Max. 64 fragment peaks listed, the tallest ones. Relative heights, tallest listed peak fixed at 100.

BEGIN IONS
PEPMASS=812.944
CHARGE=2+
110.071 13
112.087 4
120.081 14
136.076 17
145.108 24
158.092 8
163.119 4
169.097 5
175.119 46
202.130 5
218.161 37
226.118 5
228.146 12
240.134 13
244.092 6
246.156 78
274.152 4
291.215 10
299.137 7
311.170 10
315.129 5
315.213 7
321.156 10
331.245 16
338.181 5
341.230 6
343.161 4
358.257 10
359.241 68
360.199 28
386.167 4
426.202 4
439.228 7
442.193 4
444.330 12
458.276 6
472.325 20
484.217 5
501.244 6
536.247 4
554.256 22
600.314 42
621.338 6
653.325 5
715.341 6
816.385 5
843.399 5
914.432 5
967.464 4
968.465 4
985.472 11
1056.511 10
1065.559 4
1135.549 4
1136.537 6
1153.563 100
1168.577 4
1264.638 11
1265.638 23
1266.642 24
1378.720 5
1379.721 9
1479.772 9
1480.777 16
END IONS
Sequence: [iTRAQ4plex]-TILPAAAQDVYYR
Estimated confidence: 99%
Other candidates: -
PTMs: an iTRAQ 4-plex tag on the N-terminus
Chemical formula: C72[13C]3H117N18[15N]O21
Monoisotopic mass: 1623.8742 Da
Explained intensity: 75%
Backbone bonds with an ion: 12 of 12
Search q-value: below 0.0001
Protein match: Dolichyl-diphosphooligosaccharide--protein glycosyltransferase subunit 1 (Rpn1, Q91YQ5)
Protein positions: 283-295
Neutral mass: 1623.873 Da
Order not shown by the fragments: none
Peak labels: 112.09 -> imm. R-NH3 | 136.08 -> imm. Y | 145.11 -> tag ion | 158.09 -> y1-NH3+ | 169.10 -> internal-PA | 175.12 -> y1+ | 218.16 -> a1+ | 240.13 -> internal-PAA | 244.09 -> internal-QD | 246.16 -> b1+ | 311.17 -> internal-PAAA | 315.13 -> internal-AQD | 321.16 -> y2-NH3+ | 331.25 -> a2+ | 338.18 -> y2+ | 341.23 -> b2-H2O+ | 343.16 -> internal-QDV | 359.24 -> b2+ | 386.17 -> internal-AAQD | 426.20 -> internal-VYY | 439.23 -> internal-PAAAQ | 444.33 -> a3+ | 472.33 -> b3+ | 484.22 -> y3-NH3+ | 501.24 -> y3+ | 554.26 -> internal-PAAAQD | 600.31 -> y4+ | 715.34 -> y5+ | 843.40 -> y6+ | 914.43 -> y7+ | 967.46 -> y8-H2O+ | 968.47 -> y8-H2O+ 13C | 985.47 -> y8+ | 1056.51 -> y9+ | 1135.55 -> y10-H2O+ | 1136.54 -> y10-NH3+ | 1153.56 -> y10+ | 1266.64 -> y11+ | 1379.72 -> y12+

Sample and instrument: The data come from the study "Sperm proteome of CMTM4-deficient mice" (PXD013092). The sample was sourced from Mus musculus. Digest: trypsin. The mass spectrometer was Q Exactive.